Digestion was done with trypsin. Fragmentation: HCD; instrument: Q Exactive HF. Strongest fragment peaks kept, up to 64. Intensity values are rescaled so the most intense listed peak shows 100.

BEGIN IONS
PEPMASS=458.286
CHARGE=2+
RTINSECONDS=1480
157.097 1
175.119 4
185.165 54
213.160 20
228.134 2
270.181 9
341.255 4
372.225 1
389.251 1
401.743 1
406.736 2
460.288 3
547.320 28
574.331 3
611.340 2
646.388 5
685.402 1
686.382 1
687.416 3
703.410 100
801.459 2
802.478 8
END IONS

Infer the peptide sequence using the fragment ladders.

Precursor m/z = 458.286, charge = 2+, neutral mass = 914.557 Da.

y ladder, starting at 19.018 for water plus a proton, read from the C-terminus:
y1 175.119: +156.101 = R
y ion 389.251: +214.132 = a gap, perhaps L/I + T
y ion 460.288: +71.037 = A
y ion 547.320: +87.032 = S
y ion 646.388: +99.068 = V
y ion 703.410: +57.022 = G
y ion 802.478: +99.068 = V
Going from the last y ion to the whole peptide (MH+): 113.09 = L/I

Series: b; read from: N-terminus; start: a proton (1.007):
b2 213.160: +212.153 = a gap, perhaps L/I + V
b3 270.181: +57.021 = G

Partial sequence: LVGVSA[214.132 Da]R. L = Leu or Ile.

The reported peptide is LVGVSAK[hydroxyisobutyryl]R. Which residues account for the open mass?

- K[hydroxyisobutyryl]: calculated 214.132, observed 214.132
Peptide mass: 914.555 Da (calculated).

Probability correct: 90%
Assignments: 703.410 is y6; 185.165 is a2; 547.320 is y4; 213.160 is b2; 270.181 is b3; 802.478 is y7; 646.388 is y5; 175.119 is y1; 460.288 is y3; 372.225 is y2-NH3; 685.402 is y6-H2O; 401.743 is y7^2; 686.382 is y6-NH3; 389.251 is y2; 157.097 is internal VG